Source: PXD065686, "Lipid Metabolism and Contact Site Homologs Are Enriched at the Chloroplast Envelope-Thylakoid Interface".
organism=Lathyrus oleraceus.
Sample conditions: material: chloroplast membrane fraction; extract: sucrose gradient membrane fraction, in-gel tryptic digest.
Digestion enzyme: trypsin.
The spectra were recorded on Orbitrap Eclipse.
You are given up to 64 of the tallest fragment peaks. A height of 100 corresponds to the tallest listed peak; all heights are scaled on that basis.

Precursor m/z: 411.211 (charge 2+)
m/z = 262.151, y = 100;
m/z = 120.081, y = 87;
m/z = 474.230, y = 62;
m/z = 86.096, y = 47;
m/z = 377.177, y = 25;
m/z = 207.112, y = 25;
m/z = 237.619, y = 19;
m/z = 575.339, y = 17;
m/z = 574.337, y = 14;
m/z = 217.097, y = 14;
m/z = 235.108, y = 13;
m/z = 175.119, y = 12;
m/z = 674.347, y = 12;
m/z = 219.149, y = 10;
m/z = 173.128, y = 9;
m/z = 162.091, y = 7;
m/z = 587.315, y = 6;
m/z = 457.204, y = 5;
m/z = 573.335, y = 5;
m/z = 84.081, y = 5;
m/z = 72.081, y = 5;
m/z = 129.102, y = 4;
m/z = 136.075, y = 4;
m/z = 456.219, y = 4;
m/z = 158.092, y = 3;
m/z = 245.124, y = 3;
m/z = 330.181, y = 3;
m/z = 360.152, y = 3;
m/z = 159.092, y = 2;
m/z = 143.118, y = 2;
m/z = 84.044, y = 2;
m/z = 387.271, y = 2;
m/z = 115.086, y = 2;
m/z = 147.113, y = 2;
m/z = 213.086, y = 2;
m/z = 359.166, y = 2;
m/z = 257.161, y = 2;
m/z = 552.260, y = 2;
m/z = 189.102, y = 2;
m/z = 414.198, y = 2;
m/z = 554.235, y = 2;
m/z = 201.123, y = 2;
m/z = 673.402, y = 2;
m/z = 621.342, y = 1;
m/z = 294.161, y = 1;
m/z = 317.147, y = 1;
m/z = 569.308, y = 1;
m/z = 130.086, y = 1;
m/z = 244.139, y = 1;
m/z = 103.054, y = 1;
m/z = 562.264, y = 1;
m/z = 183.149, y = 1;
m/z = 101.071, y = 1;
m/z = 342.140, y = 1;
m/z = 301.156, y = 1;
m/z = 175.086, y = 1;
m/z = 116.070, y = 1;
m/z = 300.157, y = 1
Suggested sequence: FSLPN(deam)SR
Probability correct: 99%
Other possibilities: none
Mods: deamidation on N5 | Molecular formula: C36H56N10O12 | Matched intensity: 81% | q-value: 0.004 | From protein: ATP-dependent Clp protease proteolytic subunit (KIW84_064407, A0A9D5AB12) | Protein positions: 226-232 | Taxon: Pisum sativum | Observed mass: 820.407 Da
Annotated peaks: {"L/I immonium": 86.10, "F immonium": 120.08, "y1-NH3": 158.09, "internal SL-CO": 173.13, "y1": 175.12, "internal SL": 201.12, "a2": 207.11, "internal PN(deam)": 213.09, "b2-H2O": 217.10, "b2": 235.11, "y4²⁺": 237.62, "y2-H2O": 244.14, "y2-NH3": 245.12, "y2": 262.15, "y5²⁺": 294.16, "b3-H2O": 330.18, "y3-H2O": 359.17, "y3-NH3": 360.15, "y3": 377.18, "y4-H2O": 456.22, "y4-NH3": 457.20, "y4": 474.23, "y5-H2O": 569.31, "y5": 587.32, "y6": 674.35}